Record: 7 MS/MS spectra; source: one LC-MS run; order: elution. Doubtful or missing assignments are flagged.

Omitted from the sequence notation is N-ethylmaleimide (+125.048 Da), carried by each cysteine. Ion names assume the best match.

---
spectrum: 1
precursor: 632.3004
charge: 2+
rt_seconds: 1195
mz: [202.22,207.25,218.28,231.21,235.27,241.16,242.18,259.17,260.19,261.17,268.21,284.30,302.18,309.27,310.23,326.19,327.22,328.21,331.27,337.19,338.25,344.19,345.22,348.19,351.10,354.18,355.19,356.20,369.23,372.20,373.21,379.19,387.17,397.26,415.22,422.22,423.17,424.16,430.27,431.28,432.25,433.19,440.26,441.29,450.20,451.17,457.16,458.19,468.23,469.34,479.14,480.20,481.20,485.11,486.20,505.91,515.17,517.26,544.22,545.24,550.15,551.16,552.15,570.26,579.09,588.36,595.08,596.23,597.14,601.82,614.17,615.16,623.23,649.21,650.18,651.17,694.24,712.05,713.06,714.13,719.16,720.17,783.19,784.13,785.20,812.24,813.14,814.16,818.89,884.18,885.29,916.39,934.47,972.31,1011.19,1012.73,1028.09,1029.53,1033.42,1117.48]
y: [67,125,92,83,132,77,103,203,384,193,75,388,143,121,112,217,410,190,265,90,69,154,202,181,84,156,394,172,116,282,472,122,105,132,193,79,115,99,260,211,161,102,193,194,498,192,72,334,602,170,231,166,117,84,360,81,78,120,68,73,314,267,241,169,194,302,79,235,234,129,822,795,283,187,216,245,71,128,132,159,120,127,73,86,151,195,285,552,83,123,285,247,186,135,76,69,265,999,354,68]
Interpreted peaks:
| m/z | ion |
|---|---|
| 348.19 | y3 |
| 351.10 | a4 |
| 379.19 | b4 |
| 422.22 | a5 |
| 450.20 | b5 |
| 451.17 | b5 isotope |
| 479.14 | y4 |
| 486.20 | y9++ |
| 550.15 | y5 |
| 595.08 | b6-H2O |
| 649.21 | y6 |
| 694.24 | b7-H2O |
| 783.19 | b8 |
| 812.24 | y7 |
| 1011.19 | b10-NH3 |
Assignment: AYGSAYVAMNSK isolated at M+2 (prob. 95%)
Modified residues: none
Bond coverage: 7 of 11

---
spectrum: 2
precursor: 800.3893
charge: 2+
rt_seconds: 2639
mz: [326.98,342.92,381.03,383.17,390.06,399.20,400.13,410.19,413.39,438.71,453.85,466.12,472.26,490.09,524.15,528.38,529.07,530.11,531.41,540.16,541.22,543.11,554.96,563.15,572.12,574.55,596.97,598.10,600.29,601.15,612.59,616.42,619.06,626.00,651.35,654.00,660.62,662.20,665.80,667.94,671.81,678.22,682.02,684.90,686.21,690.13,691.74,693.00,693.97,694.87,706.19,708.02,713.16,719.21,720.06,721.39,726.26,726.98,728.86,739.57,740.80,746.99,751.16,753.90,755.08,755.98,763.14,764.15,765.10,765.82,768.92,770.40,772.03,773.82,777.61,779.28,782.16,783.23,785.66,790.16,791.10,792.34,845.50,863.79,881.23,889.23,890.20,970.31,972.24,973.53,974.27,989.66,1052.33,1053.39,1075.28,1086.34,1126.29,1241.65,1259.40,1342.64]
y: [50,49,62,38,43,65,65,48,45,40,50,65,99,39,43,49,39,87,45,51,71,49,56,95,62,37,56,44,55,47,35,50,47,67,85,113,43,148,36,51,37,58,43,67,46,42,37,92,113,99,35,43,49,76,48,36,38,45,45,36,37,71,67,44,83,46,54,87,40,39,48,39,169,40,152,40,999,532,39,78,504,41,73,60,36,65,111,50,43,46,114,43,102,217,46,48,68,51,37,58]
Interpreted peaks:
| m/z | ion |
|---|---|
| 390.06 | y4 |
| 529.07 | b5-H2O |
| 530.11 | b5-NH3 |
| 662.20 | y13-H2O++ |
| 682.02 | a6 |
| 693.00 | b6-NH3 |
| 719.21 | y7 |
| 790.16 | y8 |
| 791.10 | precursor-H2O++ |
| 889.23 | y9 |
| 1052.33 | y10 |
Assignment: QETGMYVATEVATAK isolated at M+1 (prob. 45%)

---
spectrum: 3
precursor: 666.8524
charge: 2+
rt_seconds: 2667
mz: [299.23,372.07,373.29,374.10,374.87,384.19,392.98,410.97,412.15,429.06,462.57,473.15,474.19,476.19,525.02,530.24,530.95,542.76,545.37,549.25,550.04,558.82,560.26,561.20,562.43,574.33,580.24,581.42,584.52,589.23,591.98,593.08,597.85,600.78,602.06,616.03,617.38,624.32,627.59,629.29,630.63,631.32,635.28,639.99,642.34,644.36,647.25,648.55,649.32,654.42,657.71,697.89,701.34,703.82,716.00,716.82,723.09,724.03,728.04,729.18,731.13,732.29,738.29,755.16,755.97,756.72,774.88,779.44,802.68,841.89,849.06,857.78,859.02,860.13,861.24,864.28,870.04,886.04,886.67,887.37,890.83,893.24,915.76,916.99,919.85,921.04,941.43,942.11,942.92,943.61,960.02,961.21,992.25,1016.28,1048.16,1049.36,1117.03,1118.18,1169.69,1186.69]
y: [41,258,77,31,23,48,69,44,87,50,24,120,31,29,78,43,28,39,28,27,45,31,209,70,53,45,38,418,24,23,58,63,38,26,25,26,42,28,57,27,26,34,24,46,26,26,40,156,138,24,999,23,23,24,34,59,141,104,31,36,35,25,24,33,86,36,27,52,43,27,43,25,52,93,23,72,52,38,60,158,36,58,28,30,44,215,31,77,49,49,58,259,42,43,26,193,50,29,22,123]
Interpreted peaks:
| m/z | ion |
|---|---|
| 372.07 | y3 |
| 384.19 | a5 |
| 412.15 | b5 |
| 473.15 | y4 |
| 474.19 | y4 isotope |
| 530.24 | y5 |
| 581.42 | y12++ |
| 657.71 | precursor-H2O++ |
Assignment: GIIGAGFDAGTPQK isolated at M+1 (prob. 90%)
Modified residues: none
Bond coverage: 5 of 13

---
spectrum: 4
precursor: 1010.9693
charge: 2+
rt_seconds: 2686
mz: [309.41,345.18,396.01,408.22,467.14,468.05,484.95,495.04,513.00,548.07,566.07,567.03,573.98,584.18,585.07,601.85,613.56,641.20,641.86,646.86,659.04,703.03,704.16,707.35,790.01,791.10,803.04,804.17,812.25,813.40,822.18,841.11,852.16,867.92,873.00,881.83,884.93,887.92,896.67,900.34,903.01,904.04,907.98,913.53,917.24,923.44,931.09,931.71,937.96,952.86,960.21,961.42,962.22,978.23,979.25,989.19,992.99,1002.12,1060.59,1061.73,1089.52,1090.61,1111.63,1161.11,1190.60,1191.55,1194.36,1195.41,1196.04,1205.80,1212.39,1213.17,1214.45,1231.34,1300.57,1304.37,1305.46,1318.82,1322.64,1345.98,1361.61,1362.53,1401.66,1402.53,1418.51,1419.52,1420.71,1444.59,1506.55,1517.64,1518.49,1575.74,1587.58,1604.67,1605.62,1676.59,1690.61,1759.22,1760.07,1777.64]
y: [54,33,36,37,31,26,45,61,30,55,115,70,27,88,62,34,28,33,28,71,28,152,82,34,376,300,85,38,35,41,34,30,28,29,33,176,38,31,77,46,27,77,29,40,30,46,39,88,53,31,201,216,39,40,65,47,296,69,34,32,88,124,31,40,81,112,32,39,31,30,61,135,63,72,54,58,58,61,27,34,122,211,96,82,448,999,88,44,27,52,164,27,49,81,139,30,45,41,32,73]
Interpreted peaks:
| m/z | ion |
|---|---|
| 345.18 | b4 |
| 584.18 | b7-H2O |
| 641.20 | b8-H2O |
| 703.03 | y6 |
| 704.16 | y6 isotope |
| 790.01 | y7 |
| 803.04 | y16++ |
| 812.25 | b10-H2O |
| 813.40 | b10-NH3 |
| 881.83 | y18++ |
| 931.71 | y19++ |
| 960.21 | y9 |
| 1060.59 | b12 |
| 1089.52 | y10 |
| 1190.60 | y11 |
| 1212.39 | b14-H2O |
| 1300.57 | b15-NH3 |
| 1304.37 | y12 |
| 1305.46 | y12 isotope |
| 1361.61 | y13 |
| 1418.51 | y14 |
| 1444.59 | b17-NH3 |
| 1517.64 | y15 |
| 1587.58 | y16-NH3 |
| 1604.67 | y16 |
Assignment: ASVSASVGGNTEGLSGSCSPK isolated at M+1 (prob. 85%); else ASVSASVGGN(+0.98)TEGLSGSCSPK (prob. 15%)
The 1 Da shift has two readings: isotope or deamidation.
Modified residues: only the fixed ones
Bond coverage: 13 of 20

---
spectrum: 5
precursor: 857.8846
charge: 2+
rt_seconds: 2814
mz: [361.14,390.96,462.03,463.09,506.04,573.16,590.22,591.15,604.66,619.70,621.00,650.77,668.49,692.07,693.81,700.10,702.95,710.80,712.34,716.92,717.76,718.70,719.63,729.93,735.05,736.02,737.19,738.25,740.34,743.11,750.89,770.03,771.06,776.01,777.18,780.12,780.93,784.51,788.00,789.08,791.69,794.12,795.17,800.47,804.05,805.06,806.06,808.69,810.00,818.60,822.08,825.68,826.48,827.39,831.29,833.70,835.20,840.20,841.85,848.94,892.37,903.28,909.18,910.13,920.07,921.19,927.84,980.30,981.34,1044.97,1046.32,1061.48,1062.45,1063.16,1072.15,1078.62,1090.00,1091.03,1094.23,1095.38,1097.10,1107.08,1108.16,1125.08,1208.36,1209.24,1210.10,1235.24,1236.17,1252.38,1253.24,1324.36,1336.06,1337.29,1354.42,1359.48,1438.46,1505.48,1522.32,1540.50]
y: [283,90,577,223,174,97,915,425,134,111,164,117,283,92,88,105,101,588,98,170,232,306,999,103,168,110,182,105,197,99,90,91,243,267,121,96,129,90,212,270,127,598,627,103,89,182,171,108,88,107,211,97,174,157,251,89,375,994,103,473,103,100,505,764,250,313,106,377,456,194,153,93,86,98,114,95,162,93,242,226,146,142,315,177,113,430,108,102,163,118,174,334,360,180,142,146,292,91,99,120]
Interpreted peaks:
| m/z | ion |
|---|---|
| 361.14 | y2 |
| 390.96 | b3 |
| 462.03 | y3 |
| 463.09 | y3 isotope |
| 506.04 | b4 |
| 590.22 | y4 |
| 591.15 | y4 isotope |
| 719.63 | y12++ |
| 735.05 | b6 |
| 737.19 | y5 |
| 738.25 | y5 isotope |
| 789.08 | b7-NH3 |
| 794.12 | y6 |
| 848.94 | precursor-H2O++ |
| 903.28 | b8-H2O |
| 909.18 | y7 |
| 921.19 | b8 |
| 980.30 | y8 |
| 1209.24 | y10 |
| 1210.10 | y10 isotope |
| 1235.24 | b11-H2O |
| 1253.24 | b11 |
| 1324.36 | y11 |
| 1354.42 | b12 |
| 1438.46 | y12 |
| 1540.50 | b13 |
Assignment: YINDNN(+0.98)ADGFQTWR (prob. 55%); else YINDN(+0.98)NADGFQTWR (prob. 30%)

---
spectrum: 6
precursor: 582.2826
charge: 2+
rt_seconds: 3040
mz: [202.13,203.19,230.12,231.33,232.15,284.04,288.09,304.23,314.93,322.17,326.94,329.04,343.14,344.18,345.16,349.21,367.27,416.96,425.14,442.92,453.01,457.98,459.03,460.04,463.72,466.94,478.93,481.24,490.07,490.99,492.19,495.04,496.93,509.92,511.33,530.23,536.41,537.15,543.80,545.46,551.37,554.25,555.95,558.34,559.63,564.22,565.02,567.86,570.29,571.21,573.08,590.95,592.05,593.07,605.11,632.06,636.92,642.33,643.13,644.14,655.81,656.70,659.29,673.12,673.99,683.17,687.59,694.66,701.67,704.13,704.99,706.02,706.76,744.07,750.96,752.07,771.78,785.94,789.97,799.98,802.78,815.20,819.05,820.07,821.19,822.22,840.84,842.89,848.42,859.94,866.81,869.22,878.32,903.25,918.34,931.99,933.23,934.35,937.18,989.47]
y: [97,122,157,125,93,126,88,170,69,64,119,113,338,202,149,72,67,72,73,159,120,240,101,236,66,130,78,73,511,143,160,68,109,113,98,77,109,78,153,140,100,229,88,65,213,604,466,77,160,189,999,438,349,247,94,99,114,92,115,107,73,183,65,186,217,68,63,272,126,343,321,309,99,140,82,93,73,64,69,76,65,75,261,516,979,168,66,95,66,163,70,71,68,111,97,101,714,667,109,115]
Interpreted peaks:
| m/z | ion |
|---|---|
| 314.93 | a3 |
| 343.14 | b3 |
| 457.98 | b4 |
| 459.03 | b4 isotope |
| 490.07 | y3 |
| 490.99 | y3 isotope |
| 571.21 | b5 |
| 590.95 | y4 |
| 704.13 | y5 |
| 819.05 | y6 |
Assignment: NDLDLTWER isolated at M+2 (prob. 98%)
Modified residues: none
Bond coverage: 4 of 8

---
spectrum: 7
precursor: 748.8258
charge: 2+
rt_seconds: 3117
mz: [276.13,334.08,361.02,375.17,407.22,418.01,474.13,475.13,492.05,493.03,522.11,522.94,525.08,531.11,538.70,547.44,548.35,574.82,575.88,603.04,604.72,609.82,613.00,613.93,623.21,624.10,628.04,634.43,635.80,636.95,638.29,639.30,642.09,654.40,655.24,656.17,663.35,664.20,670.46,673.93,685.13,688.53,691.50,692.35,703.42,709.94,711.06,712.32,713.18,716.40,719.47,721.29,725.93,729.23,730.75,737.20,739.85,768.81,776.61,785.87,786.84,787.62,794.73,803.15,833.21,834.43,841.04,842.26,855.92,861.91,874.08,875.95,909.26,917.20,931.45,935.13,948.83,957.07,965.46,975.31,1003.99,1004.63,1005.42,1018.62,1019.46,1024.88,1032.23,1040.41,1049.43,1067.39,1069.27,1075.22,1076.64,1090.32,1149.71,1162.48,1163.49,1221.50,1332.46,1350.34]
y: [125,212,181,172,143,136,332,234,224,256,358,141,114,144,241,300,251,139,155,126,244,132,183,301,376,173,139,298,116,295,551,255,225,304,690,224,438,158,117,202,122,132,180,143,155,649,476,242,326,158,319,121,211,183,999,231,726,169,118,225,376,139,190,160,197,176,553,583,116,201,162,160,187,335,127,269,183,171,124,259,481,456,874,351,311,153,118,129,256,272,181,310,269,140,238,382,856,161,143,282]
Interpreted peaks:
| m/z | ion |
|---|---|
| 276.13 | y2 |
| 334.08 | b3 |
| 407.22 | y3 |
| 474.13 | b5-H2O |
| 492.05 | b5 |
| 522.11 | y4 |
| 522.94 | y4 isotope |
| 623.21 | y5 |
| 624.10 | y5 isotope |
| 638.29 | y11++ |
| 655.24 | b6 |
| 656.17 | b6 isotope |
| 841.04 | y7 |
| 1075.22 | y9 |
| 1162.48 | y10 |
Assignment: GYISAYM(+15.99)ATDMEK isolated at M+1 (prob. 55%); else GYISAYMATDM(+15.99)EK isolated at M+1 (prob. 40%)
The site of the modification is ambiguous.

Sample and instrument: Protease used: trypsin. Instrument: Orbitrap Fusion Lumos, CID. Fragment masses are of low resolution, good to about 0.5 m/z.